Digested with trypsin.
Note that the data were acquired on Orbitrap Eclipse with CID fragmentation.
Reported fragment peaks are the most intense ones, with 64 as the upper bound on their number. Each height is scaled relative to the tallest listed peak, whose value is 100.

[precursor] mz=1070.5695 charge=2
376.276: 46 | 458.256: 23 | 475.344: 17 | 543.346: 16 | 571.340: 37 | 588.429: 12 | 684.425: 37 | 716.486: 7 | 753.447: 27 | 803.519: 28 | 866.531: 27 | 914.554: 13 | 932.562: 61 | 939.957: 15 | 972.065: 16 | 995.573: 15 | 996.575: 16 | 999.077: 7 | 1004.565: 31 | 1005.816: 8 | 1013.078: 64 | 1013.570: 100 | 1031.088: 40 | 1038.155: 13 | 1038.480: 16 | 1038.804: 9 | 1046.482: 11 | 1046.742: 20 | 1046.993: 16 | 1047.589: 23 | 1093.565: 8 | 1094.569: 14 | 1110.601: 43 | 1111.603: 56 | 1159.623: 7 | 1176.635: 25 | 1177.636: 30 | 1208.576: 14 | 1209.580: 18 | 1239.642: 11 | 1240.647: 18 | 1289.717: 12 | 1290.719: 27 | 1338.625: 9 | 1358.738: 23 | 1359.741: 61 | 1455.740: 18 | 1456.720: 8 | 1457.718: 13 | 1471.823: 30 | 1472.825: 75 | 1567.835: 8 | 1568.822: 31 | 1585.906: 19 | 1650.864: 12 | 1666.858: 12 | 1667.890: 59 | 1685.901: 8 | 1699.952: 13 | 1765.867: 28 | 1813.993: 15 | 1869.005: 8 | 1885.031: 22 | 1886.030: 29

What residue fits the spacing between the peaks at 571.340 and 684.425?
Between the peaks lies a gap of 113.085, matching leucine or isoleucine (L/I), for which the residue mass is 113.084.

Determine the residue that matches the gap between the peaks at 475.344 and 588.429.
The step is 113.085; leucine or isoleucine (L/I) has residue mass 113.084 and matches it.

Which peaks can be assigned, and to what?
y1 376.276
b2 458.256
y2 475.344
a3 543.346
b3 571.340
y3 588.429
b4 684.425
y4 716.486
b5-H3PO4 753.447
y5 803.519
b6-H3PO4 866.531
y6-H2O 914.554
y6 932.562
b7-H3PO4 995.573
b7-H3PO4 isotope 996.575
y7 1047.589
b8-H3PO4 1110.601
b8-H3PO4 isotope 1111.603
y8 1176.635
y8 isotope 1177.636
b8 1208.576
b8 isotope 1209.580
b9-H3PO4 1239.642
y9 1289.717
y10-H3PO4 1358.738
y10 1456.720
y10 isotope 1457.718
y11-H3PO4 1471.823

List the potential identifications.
(tmt)-NNILS(ph)IEDESQLVK(tmt) (0.99)